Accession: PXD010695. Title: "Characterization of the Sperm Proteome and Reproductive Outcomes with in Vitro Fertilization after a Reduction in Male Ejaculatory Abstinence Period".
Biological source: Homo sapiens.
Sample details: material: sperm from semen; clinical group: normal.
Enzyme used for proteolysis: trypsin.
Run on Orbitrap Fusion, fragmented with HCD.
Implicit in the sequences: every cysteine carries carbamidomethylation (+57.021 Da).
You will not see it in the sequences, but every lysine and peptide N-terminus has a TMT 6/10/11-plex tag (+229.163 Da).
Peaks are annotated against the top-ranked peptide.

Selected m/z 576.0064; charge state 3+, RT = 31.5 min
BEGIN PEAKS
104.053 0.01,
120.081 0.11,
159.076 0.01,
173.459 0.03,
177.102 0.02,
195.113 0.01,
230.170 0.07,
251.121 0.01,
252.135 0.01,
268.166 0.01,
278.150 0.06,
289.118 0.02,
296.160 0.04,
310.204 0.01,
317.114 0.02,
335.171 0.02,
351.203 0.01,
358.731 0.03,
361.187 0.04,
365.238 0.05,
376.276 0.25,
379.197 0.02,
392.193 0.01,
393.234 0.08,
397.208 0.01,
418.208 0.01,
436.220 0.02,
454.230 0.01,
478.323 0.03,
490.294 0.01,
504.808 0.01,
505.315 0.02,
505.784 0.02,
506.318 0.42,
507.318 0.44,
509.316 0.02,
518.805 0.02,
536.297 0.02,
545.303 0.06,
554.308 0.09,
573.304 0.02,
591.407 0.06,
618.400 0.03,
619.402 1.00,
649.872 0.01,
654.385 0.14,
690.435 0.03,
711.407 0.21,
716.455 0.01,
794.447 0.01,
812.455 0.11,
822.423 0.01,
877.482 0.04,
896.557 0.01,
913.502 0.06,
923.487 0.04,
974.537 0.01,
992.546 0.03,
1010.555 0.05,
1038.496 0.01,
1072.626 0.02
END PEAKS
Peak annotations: 376.276 y1, 507.318 y2, 654.385 y3, 711.407 y4, 812.455 y5, 913.502 y6, 1010.555 y7, 505.784 y7^2, 554.308 y8^2, 393.234 b1, 506.318 b2, 619.402 b3, 716.455 b4, 1072.626 b8, 490.294 y2-17, 794.447 y5-18, 992.546 y7-18, 545.303 y8-18^2, 365.238 a1, 478.323 a2, 591.407 a3, 159.076 TG internal, 195.113 PP internal, 278.150 PPT-18 internal, 296.160 PPT internal, 397.208 PPTT internal, 454.230 PPTTG internal, 104.053 immonium M, 120.081 immonium F, 230.170 whole tag
Proposed peptide: YLIPPTTGFMK, 0.99
PTMs: only the fixed ones; Elemental formula: C77[13C]8H134N14[15N]2O19S; Theoretical neutral mass: 1724.9941 Da; Cleavages seen: 10 of 10; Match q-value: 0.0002; Species: Homo sapiens; Residues whose order the peaks leave open: none